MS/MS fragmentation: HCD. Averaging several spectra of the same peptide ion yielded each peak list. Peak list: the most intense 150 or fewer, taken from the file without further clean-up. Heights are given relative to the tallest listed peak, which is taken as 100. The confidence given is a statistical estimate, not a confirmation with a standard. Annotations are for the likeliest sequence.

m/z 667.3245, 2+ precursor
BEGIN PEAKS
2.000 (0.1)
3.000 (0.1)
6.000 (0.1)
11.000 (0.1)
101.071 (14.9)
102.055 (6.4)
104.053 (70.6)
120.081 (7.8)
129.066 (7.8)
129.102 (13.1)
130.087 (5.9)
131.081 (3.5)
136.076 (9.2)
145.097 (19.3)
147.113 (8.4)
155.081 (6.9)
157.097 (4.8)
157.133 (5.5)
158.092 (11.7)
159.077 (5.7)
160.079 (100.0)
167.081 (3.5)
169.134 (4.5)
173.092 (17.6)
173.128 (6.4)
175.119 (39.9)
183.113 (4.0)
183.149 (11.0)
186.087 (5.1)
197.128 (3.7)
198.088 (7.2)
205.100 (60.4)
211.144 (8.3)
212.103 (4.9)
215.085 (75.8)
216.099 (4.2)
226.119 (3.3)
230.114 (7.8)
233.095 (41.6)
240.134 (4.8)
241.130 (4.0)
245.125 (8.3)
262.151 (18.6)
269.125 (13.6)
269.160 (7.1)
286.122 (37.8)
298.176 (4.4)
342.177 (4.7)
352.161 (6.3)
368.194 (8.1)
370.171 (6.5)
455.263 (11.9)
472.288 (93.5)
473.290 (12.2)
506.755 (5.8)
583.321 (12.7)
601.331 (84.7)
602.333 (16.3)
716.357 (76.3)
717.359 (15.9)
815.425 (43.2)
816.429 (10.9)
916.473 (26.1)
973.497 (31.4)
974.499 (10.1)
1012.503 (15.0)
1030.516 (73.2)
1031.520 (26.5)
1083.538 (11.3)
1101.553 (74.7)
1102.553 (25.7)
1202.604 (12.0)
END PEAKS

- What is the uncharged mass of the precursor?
  M = (m/z − 1.00728) × 2 = 1332.634 Da.

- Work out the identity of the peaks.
  175.119	y1
262.151	y2
472.288	y4
601.331	y5
716.357	y6
815.425	y7
916.473	y8
973.497	y9
1030.516	y10
1101.553	y11
1202.604	y12
233.095	b2
158.092	y1-17
245.125	y2-17
455.263	y4-17
583.321	y5-18
1012.503	y10-18
506.755	y10-18^2+
1083.538	y11-18
215.085	b2-18
286.122	b3-18
205.100	a2
101.071	AG-28 internal
129.066	AG internal
131.081	GT-28 internal
145.097	TA-28 internal
155.081	TA-18 internal
159.077	GT internal
173.092	TA internal
183.149	PI-28 internal
186.087	AGG internal
198.088	GGT-18 internal
211.144	PI internal
212.103	TAG-18 internal
216.099	GGT internal
230.114	TAG internal
298.176	PIS internal
102.055	immonium E
104.053	immonium M
473.290	y4 iso1
602.333	y5 iso1
717.359	y6 iso1
816.429	y7 iso1
974.499	y9 iso1
1031.520	y10 iso1
1102.553	y11 iso1

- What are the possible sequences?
  * MTAGGTVDEPISR (secure)

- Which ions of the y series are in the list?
  y1, y2, y4, y5, y6, y7, y8, y9, y10, y11 and y12.

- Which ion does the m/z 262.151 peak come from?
  At m/z 262.151 the ion is y2, which denotes the last 2 residues (SR), charge 1+.